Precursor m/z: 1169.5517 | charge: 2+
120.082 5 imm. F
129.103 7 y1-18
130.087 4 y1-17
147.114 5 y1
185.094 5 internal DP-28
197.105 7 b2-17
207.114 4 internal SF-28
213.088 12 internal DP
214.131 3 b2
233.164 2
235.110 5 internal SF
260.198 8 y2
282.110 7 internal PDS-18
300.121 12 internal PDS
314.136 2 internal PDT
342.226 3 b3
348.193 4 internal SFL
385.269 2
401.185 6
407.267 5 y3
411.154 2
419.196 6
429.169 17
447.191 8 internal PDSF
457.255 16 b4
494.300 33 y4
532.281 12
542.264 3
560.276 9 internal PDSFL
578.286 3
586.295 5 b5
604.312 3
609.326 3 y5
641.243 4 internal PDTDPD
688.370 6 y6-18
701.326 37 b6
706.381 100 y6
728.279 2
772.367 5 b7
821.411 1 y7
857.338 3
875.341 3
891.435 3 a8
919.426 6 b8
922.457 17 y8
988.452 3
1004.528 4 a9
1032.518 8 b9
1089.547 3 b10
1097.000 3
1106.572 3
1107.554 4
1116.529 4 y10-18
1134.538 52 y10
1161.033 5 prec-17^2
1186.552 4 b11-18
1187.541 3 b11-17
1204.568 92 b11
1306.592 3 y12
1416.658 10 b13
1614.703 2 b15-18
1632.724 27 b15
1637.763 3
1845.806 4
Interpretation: GRKDEDAFLGDPDTDPDSFLK
Assignment confidence: secure
Close rivals: none found
Calculated mass: 2337.0761 Da; Mass error: +5.5 ppm; Intensity explained: 87%; Cleavages seen: 18 of 20; Observed mass: 2337.089 Da; Order not shown by the fragments: G1-R2, P12-D13

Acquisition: Sample origin: Homo sapiens. Enzymatic digestion was performed using trypsin. For these spectra the fragmentation method was HCD.